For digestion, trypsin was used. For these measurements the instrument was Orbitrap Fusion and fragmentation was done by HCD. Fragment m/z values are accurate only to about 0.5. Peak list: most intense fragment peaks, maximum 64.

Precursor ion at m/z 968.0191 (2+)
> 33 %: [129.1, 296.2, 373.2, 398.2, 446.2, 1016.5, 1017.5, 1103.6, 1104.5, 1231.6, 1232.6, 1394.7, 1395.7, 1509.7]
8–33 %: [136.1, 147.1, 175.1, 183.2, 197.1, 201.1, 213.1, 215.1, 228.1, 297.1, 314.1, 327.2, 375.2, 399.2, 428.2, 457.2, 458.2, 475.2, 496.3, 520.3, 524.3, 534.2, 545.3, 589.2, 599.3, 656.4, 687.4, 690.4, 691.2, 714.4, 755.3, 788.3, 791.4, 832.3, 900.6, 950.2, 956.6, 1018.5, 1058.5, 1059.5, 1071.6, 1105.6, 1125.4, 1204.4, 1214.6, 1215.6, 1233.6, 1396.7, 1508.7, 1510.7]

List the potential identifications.
1. ITVLNYQSPQTGLFPTR, 0.99

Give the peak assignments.
immonium Y (136.1) | y(1) (175.1) | b(2)-H2O (197.1) | b(2) (215.1) | b(3)-H2O (296.2) | b(3) (314.1) | y(3) (373.2) | y(4) (520.3) | b(5)-NH3 (524.3) | b(6)-NH3 (687.4) | y(6) (690.4) | y(13)^2 (755.3) | y(7) (791.4) | b(7) (832.3) | y(9) (1016.5) | y(9)+i (1017.5) | y(10) (1103.6) | y(10)+i (1104.5) | y(11)-NH3 (1214.6) | y(11)-NH3+i (1215.6) | y(11) (1231.6) | y(11)+i (1232.6) | y(12) (1394.7) | y(12)+i (1395.7) | y(13) (1508.7)

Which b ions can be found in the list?
b2, b3 and b7.

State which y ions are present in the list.
y1, y3, y4, y6, y7, y9, y10, y11, y12 and y13.

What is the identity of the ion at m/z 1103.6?
The annotation at m/z 1103.6 is y(10), which stands for the last 10 residues (SPQTGLFPTR), charge 1+.

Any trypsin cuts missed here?
No missed sites.